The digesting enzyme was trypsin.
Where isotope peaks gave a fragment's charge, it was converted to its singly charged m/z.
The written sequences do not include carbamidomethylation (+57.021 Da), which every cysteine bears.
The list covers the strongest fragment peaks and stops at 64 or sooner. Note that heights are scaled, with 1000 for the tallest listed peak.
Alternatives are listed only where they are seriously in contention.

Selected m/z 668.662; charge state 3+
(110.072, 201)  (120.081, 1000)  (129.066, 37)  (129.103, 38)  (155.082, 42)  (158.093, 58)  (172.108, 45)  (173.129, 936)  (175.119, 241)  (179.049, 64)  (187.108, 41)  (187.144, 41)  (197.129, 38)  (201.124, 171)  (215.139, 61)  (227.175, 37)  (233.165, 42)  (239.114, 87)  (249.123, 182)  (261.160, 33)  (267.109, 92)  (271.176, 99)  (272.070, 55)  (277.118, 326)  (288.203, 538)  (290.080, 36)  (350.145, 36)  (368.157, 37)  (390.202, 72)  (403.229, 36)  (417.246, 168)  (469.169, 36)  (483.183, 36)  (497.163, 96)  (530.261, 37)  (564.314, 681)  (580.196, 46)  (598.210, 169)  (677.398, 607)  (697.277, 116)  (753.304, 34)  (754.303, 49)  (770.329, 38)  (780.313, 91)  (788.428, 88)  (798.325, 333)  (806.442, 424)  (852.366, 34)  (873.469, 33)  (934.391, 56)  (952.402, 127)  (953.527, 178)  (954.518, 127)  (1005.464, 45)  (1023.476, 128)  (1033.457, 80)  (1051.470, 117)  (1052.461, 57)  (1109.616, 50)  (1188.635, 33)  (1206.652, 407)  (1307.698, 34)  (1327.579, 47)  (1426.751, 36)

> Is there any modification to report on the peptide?
No modification to report.

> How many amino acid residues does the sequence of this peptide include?
The peptide has 17 residues.

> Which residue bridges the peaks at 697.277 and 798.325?
The peaks are 101.048 apart, matching threonine (T) with residue mass 101.048.

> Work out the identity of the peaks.
y1 (175.119); y2 (288.203); y3 (417.246); y4 (564.314); y5 (677.398); y6 (806.442); y10 (1206.652); y11 (1307.698); b2 (201.124); b6 (697.277); b7 (798.325); b9 (952.402); b10 (1051.470); b12 (1327.579); y1-NH3 (158.093); y2-NH3 (271.176); y6-H2O (788.428); y10-H2O (1188.635); y12-H2O (1426.751); b7-H2O (780.313); b9-H2O (934.391); b10-H2O (1033.457); a2 (173.129); a7 (770.329); a10 (1023.476); PG internal (155.082); IF-CO internal (233.165); HT internal (239.114); FE-CO internal (249.123); IF internal (261.160); EH internal (267.109); FE internal (277.118); EHT-H2O internal (350.145); EHT internal (368.157); FEI internal (390.202); DEHT internal (483.183); DDEH internal (497.163); PGVFE internal (530.261); immonium H (110.072); immonium F (120.081)

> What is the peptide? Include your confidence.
{"SLDDEHTPGVFEIFEIR": 0.99}

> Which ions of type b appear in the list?
b2, b6, b7, b9, b10 and b12.

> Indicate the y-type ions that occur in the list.
y1, y2, y3, y4, y5, y6, y10 and y11.